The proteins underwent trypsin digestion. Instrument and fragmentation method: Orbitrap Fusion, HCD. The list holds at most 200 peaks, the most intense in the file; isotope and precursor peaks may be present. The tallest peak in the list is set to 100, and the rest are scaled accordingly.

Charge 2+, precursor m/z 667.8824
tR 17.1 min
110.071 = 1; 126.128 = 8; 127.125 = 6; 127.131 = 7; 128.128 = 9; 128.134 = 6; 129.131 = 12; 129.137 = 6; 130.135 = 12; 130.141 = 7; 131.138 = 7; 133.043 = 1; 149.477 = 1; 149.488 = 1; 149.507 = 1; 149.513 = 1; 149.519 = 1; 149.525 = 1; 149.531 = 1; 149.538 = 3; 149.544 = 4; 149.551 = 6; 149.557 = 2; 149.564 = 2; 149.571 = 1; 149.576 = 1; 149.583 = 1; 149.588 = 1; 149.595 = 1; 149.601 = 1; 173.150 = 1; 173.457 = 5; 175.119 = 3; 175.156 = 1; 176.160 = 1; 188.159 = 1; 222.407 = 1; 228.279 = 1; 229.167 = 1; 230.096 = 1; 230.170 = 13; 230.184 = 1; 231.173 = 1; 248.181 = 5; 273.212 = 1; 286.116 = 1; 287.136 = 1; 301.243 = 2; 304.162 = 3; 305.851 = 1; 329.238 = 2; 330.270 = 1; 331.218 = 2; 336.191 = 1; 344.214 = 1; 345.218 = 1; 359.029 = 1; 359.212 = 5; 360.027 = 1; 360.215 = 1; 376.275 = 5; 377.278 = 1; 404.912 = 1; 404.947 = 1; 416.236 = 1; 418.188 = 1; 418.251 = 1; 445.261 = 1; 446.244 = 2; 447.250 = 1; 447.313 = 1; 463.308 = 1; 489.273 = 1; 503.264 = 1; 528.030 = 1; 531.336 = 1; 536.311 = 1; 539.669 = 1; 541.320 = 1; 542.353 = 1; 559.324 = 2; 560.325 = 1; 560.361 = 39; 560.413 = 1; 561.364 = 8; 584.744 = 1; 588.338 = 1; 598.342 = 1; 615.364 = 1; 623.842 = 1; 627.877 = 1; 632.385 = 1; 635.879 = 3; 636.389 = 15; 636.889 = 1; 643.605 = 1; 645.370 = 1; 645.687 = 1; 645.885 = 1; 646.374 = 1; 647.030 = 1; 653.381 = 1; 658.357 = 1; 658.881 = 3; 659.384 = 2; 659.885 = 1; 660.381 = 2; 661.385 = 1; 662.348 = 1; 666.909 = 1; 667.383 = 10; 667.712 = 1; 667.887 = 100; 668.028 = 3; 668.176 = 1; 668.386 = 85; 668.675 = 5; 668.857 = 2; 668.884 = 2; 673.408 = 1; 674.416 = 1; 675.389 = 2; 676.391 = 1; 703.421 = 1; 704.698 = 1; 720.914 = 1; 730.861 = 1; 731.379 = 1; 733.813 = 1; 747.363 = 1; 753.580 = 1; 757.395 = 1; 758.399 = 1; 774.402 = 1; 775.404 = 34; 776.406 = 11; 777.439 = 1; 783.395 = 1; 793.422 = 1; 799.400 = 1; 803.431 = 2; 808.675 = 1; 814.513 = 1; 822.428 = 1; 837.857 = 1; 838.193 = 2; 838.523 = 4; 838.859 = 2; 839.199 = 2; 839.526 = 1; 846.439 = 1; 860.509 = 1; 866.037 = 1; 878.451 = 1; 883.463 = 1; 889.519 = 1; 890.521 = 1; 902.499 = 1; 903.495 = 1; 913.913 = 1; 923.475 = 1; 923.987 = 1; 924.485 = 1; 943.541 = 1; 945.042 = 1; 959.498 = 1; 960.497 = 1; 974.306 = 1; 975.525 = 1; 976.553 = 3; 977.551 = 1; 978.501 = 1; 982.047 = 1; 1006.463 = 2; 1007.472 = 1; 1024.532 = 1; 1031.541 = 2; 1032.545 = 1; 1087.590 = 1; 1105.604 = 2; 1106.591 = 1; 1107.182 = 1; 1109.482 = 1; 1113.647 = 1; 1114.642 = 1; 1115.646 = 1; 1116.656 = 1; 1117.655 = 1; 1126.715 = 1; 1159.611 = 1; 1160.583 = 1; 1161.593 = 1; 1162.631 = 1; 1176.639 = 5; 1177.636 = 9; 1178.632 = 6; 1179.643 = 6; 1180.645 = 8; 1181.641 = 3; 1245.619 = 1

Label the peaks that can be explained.
126.128 -> tag reporter; 127.125 -> tag reporter; 127.131 -> tag reporter; 128.128 -> tag reporter; 128.134 -> tag reporter; 129.131 -> tag reporter; 129.137 -> tag reporter; 130.135 -> tag reporter; 130.141 -> tag reporter; 131.138 -> tag reporter; 230.170 -> intact tag; 231.173 -> intact tag isotope; 331.218 -> a(1); 359.212 -> b(1); 360.215 -> b(1) isotope; 376.275 -> y(1); 377.278 -> y(1) isotope; 418.251 -> a(2); 445.261 -> y(6)(2+); 446.244 -> b(2); 447.250 -> b(2) isotope; 463.308 -> y(2); 531.336 -> a(3); 541.320 -> b(3)-H2O; 542.353 -> y(3)-H2O; 559.324 -> b(3); 560.325 -> b(3) isotope; 560.361 -> y(3); 561.364 -> y(3) isotope; 658.357 -> y(4)-NH3; 658.881 -> precursor-H2O(2+); 659.384 -> precursor-H2O(2+) isotope; 659.885 -> precursor-H2O(2+) 2nd isotope; 675.389 -> y(4); 676.391 -> y(4) isotope; 757.395 -> b(5)-H2O; 758.399 -> b(5)-H2O isotope; 775.404 -> b(5); 776.406 -> b(5) isotope; 889.519 -> y(6); 890.521 -> y(6) isotope; 976.553 -> y(7); 977.551 -> y(7) isotope

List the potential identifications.
(tmt)-ESLTDPSK(tmt) (prob. 99%)

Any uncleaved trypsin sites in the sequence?
Missed sites: 0.

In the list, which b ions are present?
b1, b2, b3 and b5.